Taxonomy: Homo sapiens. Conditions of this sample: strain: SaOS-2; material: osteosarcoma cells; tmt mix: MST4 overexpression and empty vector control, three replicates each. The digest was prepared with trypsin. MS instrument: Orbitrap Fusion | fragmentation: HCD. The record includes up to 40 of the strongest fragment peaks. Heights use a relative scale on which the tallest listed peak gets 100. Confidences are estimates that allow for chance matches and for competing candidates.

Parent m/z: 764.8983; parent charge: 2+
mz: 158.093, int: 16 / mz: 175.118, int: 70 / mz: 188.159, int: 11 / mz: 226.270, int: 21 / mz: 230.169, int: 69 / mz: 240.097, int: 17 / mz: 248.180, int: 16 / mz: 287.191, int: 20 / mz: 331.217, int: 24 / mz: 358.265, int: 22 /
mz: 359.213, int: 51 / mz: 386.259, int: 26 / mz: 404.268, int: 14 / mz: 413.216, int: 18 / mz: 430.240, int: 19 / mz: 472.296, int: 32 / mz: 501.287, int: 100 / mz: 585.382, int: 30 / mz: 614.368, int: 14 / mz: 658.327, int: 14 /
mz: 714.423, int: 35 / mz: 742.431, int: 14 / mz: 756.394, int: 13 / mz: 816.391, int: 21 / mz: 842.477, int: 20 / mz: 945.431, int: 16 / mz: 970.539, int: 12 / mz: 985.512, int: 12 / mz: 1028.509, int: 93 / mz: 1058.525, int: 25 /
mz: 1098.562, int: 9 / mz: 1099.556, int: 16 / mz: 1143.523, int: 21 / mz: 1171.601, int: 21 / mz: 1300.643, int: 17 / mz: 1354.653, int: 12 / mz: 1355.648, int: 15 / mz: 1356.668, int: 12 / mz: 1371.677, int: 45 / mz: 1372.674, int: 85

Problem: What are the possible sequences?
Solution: [+229.1629]-GVDLQENNPASR (secure)

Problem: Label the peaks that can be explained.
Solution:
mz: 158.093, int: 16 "y1-NH3" / mz: 175.118, int: 70 "y1" / mz: 188.159, int: 11 "?" / mz: 226.270, int: 21 "?" / mz: 230.169, int: 69 "intact tag" / mz: 240.097, int: 17 "?" / mz: 248.180, int: 16 "?" / mz: 287.191, int: 20 "b1" / mz: 331.217, int: 24 "?" / mz: 358.265, int: 22 "a2" /
mz: 359.213, int: 51 "?" / mz: 386.259, int: 26 "b2" / mz: 404.268, int: 14 "?" / mz: 413.216, int: 18 "y4-NH3" / mz: 430.240, int: 19 "y4" / mz: 472.296, int: 32 "?" / mz: 501.287, int: 100 "b3" / mz: 585.382, int: 30 "?" / mz: 614.368, int: 14 "b4" / mz: 658.327, int: 14 "y6" /
mz: 714.423, int: 35 "?" / mz: 742.431, int: 14 "b5" / mz: 756.394, int: 13 "?" / mz: 816.391, int: 21 "?" / mz: 842.477, int: 20 "?" / mz: 945.431, int: 16 "?" / mz: 970.539, int: 12 "?" / mz: 985.512, int: 12 "b7" / mz: 1028.509, int: 93 "y9" / mz: 1058.525, int: 25 "?" /
mz: 1098.562, int: 9 "?" / mz: 1099.556, int: 16 "b8" / mz: 1143.523, int: 21 "?" / mz: 1171.601, int: 21 "?" / mz: 1300.643, int: 17 "?" / mz: 1354.653, int: 12 "?" / mz: 1355.648, int: 15 "?" / mz: 1356.668, int: 12 "?" / mz: 1371.677, int: 45 "?" / mz: 1372.674, int: 85 "?"

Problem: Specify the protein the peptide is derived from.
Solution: Ras-related protein Rab-5C (RAB5C, P51148), residues 199 to 210.

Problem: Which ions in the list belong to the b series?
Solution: b1, b2, b3, b4, b5, b7 and b8.

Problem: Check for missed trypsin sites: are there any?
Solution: No missed sites.